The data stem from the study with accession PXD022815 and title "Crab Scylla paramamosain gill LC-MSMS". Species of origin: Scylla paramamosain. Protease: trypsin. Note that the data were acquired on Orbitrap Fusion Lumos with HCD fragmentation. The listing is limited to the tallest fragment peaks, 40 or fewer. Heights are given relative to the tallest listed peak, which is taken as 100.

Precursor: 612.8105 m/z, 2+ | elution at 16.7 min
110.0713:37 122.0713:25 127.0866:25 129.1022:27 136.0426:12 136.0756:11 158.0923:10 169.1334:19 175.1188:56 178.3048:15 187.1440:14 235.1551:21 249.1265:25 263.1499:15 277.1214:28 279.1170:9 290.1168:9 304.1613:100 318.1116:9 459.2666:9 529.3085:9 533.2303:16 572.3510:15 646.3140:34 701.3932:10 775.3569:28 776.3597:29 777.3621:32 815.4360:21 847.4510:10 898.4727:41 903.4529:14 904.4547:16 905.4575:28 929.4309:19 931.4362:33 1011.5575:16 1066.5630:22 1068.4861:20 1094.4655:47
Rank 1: [Formyl]-HLMNELVQGR
Posterior probability: 0.80
Precursor neutral mass: 1223.606 Da
Assigned peaks:
mz,ion
110.0713,imm. H
158.0923,y1-NH3
175.1188,y1
459.2666,y4
572.3510,y5
701.3932,y6
815.4360,y7